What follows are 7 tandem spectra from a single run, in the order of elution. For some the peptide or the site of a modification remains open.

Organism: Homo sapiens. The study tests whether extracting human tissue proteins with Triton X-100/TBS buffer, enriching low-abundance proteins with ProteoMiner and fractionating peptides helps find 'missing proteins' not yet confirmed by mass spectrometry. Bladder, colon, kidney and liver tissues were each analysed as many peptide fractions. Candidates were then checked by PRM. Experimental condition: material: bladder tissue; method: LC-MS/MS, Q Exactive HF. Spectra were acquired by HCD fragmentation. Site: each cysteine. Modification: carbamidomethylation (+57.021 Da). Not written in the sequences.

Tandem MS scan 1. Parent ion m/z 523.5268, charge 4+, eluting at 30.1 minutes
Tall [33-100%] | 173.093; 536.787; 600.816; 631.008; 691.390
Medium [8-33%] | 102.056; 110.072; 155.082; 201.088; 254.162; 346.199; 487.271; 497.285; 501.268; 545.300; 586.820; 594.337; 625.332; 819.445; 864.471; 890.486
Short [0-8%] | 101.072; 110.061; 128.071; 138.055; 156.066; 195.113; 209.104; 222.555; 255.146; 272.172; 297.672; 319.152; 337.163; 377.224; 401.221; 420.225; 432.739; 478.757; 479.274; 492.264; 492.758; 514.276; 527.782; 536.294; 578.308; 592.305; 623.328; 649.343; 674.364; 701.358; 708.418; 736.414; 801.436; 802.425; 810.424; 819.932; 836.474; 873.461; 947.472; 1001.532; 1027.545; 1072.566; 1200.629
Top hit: AEPRPGAGSLQHAQPPPQPR
Match confidence: highly likely, 90%
Explained peaks:
101.072  imm Q
102.056  imm E
110.072  imm H
155.082  internal PG
173.093  a(2)
195.113  internal PP
201.088  b(2)
209.104  internal HA
254.162  y(2)-H2O
255.146  y(2)-NH3
272.172  y(2)
297.672  y(5)(2+)
337.163  internal QHA
346.199  y(6)(2+)
420.225  internal QPPP
479.274  y(4)-H2O
497.285  y(4)
514.276  y(9)(2+)
536.294  internal PRPGAG
578.308  y(10)(2+)
592.305  b(12)-H2O(2+)
594.337  y(5)
631.008  y(18)(3+)
674.364  y(6)-NH3
691.390  y(6)
802.425  y(7)-NH3
810.424  y(16)-H2O(2+)
819.445  y(7)
873.461  y(8)-NH3
890.486  y(8)
1001.532  y(19)-H2O(2+)
1027.545  y(9)

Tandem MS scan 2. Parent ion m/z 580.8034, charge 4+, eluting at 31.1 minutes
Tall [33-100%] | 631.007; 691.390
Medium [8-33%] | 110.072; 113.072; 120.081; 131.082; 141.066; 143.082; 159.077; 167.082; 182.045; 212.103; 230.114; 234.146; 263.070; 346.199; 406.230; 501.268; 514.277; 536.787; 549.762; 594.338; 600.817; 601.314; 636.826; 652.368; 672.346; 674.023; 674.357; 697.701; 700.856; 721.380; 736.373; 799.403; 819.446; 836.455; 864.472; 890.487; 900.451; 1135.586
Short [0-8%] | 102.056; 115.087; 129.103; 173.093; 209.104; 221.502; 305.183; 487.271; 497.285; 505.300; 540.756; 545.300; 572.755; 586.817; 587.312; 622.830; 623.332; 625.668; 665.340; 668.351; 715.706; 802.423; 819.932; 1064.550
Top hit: GTAAEPRPGAGSLQHAQPPPQPR
Match confidence: highly likely, 90%
Explained peaks:
102.056  imm E
110.072  imm H
115.087  internal AA-CO
131.082  a(2)
141.066  b(2)-H2O
143.082  internal AA
159.077  b(2)
173.093  internal TA
209.104  internal HA
212.103  b(3)-H2O
230.114  b(3)
346.199  y(6)(2+)
497.285  y(4)
514.277  y(9)(2+)
594.338  y(5)
631.007  y(18)(3+)
665.340  b(7)-H2O
674.023  y(19)(3+)
674.357  y(19)(3+)+i
691.390  y(6)
697.701  y(20)(3+)
721.380  y(21)(3+)
802.423  y(7)-NH3
819.446  y(7)
890.487  y(8)
1064.550  b(22)-H2O(2+)

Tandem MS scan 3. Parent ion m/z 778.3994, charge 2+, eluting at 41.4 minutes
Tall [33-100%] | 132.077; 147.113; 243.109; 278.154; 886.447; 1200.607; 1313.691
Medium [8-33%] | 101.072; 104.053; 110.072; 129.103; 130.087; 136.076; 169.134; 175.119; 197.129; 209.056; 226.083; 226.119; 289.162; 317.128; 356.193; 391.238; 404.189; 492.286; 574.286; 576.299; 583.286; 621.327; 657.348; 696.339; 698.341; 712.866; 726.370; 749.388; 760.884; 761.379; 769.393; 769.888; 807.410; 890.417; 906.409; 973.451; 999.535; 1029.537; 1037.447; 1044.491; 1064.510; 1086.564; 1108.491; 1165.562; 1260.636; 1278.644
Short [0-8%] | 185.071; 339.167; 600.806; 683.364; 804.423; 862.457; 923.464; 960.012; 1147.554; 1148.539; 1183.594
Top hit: NQLNSLHQETIMK
Match confidence: almost certain, 99%
Explained peaks:
101.072  imm Q
104.053  imm M
110.072  imm H
129.103  y(1)-H2O
130.087  y(1)-NH3
147.113  y(1)
226.083  b(2)-NH3
243.109  b(2)
278.154  y(2)
339.167  b(3)-NH3
356.193  b(3)
391.238  y(3)
492.286  y(4)
583.286  b(10)(2+)
600.806  y(10)(2+)
621.327  y(5)
657.348  y(11)(2+)
696.339  b(12)-H2O(2+)
712.866  y(12)-NH3(2+)
749.388  y(6)
769.393  precursor-H2O(2+)
769.888  precursor-NH3(2+)
807.410  b(7)
886.447  y(7)
999.535  y(8)
1064.510  b(9)
1086.564  y(9)
1147.554  b(10)-H2O
1148.539  b(10)-NH3
1165.562  b(10)
1200.607  y(10)
1260.636  b(11)-H2O
1278.644  b(11)
1313.691  y(11)

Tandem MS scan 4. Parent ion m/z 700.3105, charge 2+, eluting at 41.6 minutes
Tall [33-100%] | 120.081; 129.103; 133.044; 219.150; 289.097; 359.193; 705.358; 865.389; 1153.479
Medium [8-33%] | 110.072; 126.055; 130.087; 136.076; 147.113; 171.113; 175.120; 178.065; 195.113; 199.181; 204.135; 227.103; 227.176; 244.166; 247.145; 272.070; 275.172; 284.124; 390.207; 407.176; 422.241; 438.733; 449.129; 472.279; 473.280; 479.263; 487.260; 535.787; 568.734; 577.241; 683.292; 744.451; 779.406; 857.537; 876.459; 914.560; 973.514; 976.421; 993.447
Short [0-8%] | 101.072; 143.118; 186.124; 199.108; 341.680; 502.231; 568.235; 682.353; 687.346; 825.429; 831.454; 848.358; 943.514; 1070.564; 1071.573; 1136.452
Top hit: FVCQCPEGFAGK
Match confidence: almost certain, 99%
Explained peaks:
101.072  imm Q
120.081  imm F
129.103  y(1)-H2O
130.087  y(1)-NH3
133.044  imm C(cam)
147.113  y(1)
186.124  y(2)-H2O
199.108  internal PE-CO
204.135  y(2)
219.150  a(2)
227.103  internal PE
247.145  b(2)
275.172  y(3)
284.124  internal PEG
289.097  internal CQ
407.176  b(3)
422.241  y(4)
449.129  internal CQC
479.263  y(5)
502.231  internal PEGFA
568.235  y(10)-H2O(2+)
568.734  y(10)-NH3(2+)
577.241  y(10)(2+)
687.346  y(7)-H2O
705.358  y(7)
848.358  y(8)-NH3
865.389  y(8)
976.421  y(9)-NH3
993.447  y(9)
1136.452  y(10)-NH3
1153.479  y(10)

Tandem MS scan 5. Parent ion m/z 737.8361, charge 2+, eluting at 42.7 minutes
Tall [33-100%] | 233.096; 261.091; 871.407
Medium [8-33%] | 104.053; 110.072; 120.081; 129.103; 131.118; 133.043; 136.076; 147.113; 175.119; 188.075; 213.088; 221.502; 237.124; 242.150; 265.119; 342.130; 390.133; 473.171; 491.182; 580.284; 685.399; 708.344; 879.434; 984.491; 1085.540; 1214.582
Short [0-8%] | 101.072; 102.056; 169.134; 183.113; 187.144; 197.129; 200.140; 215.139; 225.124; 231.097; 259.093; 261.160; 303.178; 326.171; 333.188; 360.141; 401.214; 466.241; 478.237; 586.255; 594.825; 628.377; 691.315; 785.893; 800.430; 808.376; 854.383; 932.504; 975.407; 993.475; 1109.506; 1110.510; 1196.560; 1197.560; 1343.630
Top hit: MEETIYQNYQR
Match confidence: almost certain, 99%
Explained peaks:
101.072  imm Q
102.056  imm E
104.053  imm M
136.076  imm Y
175.119  y(1)
187.144  internal TI-CO
197.129  internal TI-H2O
213.088  internal ET-H2O
215.139  internal TI
231.097  internal ET
233.096  a(2)
259.093  internal EE
261.091  b(2)
303.178  y(2)
342.130  internal EET-H2O
360.141  internal EET
390.133  b(3)
466.241  y(3)
473.171  b(4)-H2O
491.182  b(4)
580.284  y(4)
586.255  b(5)-H2O
691.315  y(5)-NH3
708.344  y(5)
854.383  y(6)-NH3
871.407  y(6)
984.491  y(7)
1085.540  y(8)
1197.560  y(9)-NH3
1214.582  y(9)
1343.630  y(10)

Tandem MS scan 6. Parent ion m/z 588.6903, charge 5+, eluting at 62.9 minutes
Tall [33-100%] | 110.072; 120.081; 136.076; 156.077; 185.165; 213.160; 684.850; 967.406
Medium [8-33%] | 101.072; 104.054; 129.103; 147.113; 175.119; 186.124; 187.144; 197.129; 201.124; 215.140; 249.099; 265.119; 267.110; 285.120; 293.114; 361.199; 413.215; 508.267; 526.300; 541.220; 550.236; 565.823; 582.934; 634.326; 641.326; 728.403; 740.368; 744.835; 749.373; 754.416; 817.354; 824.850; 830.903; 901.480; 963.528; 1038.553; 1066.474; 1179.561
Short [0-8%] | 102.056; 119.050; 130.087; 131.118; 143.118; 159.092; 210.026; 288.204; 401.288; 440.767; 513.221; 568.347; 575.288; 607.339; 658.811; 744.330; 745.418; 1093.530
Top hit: LVSGMQHPGSAGGVYETTQHFIDIKEH via the M+1 peak
Match confidence: highly likely, 90%
Explained peaks:
101.072  imm Q
102.056  imm E
104.054  imm M
110.072  imm H
120.081  imm F
136.076  imm Y
156.077  y(1)
185.165  a(2)
213.160  b(2)
265.119  internal YE-CO
267.110  y(2)-H2O
285.120  y(2)
293.114  internal YE
413.215  y(3)
526.300  y(4)
575.288  y(9)-NH3(2+)
634.326  y(10)(2+)
641.326  y(5)
684.850  y(11)(2+)
740.368  y(12)-H2O(2+)
749.373  y(12)(2+)
754.416  y(6)
830.903  y(13)(2+)
901.480  y(7)
1093.530  y(20)(2+)
1179.561  b(13)

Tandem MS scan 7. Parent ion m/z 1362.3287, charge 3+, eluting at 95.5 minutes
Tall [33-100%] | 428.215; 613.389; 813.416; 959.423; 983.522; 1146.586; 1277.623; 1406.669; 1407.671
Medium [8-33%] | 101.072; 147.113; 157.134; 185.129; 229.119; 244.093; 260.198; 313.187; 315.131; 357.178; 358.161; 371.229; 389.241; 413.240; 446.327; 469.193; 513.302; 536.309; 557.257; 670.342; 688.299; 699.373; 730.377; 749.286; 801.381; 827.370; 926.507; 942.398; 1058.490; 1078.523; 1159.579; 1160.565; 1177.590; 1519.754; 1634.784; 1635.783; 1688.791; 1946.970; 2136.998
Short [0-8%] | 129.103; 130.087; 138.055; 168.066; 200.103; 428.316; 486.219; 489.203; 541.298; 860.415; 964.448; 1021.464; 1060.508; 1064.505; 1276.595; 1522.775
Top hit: HAEHRGMLKDN[+0.9840]AMLEYLKIAQDLEMYGINYFEIK
Match confidence: about even, 50%
Other candidates: HAEHRGMLKDNAMLEYLKIAQDLEMYGINYFEIK via the M+1 peak (less likely, 20%); HAEHRGMLKDNAMLEYLKIAQ[+0.9840]DLEMYGINYFEIK (less likely, 10%); HAEHR[+0.9840]GMLKDNAMLEYLKIAQDLEMYGINYFEIK (less likely, 5%)
Explained peaks for the leading candidate:
101.072  imm Q
129.103  y(1)-H2O
130.087  y(1)-NH3
147.113  y(1)
260.198  y(2)
313.187  internal IAQ
315.131  internal AQD
357.178  internal QDL
358.161  internal DLE
371.229  y(3)-H2O
389.241  y(3)
428.215  internal IAQD
486.219  internal QDLE
489.203  internal DLEM
536.309  y(4)
699.373  y(5)
813.416  y(6)
926.507  y(7)
983.522  y(8)
1146.586  y(9)
1277.623  y(10)
1406.669  y(11)
1407.671  y(11)+i
1519.754  y(12)
1634.784  y(13)
1635.783  y(13)+i
1946.970  y(16)